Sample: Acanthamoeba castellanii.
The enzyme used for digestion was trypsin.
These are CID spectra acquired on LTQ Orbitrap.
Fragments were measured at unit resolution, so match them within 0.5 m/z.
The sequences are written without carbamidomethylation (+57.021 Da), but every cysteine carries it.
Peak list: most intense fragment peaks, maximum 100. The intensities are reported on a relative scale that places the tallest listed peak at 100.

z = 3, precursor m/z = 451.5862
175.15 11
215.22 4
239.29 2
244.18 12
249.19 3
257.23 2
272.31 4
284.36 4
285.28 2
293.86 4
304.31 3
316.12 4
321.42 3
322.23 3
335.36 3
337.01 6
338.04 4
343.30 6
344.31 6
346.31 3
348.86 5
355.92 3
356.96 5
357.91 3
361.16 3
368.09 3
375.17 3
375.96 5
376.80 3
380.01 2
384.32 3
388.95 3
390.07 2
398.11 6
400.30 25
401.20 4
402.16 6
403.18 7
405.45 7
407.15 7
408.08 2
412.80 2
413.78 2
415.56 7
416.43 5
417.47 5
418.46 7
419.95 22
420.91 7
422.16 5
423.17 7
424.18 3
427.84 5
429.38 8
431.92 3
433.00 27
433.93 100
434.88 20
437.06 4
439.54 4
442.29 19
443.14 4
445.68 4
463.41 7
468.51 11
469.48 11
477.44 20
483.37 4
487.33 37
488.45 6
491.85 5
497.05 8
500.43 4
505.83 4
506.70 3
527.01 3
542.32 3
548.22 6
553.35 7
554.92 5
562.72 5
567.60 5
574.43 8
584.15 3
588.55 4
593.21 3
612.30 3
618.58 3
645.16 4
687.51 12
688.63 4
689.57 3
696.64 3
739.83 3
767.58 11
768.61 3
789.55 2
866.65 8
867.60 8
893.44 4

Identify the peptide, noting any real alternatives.
VALHFAAGVSGAPR
Probability correct: 99%

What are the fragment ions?
y1 175.15
y2 272.31
y3 343.30
y4 400.30
y5 487.33
y5^2+ 244.18
b8 767.58
b9 866.65
b9^2+ 433.93
b10^2+ 477.44
b10-H2O^2+ 468.51
y4 M+1 401.20
y5 M+1 488.45
b8 M+1 768.61

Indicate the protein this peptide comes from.
non-specific serine/threonine protein kinase (ACA1_279480, L8H940), residues 1219 to 1232.

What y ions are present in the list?
y1, y2, y3, y4 and y5.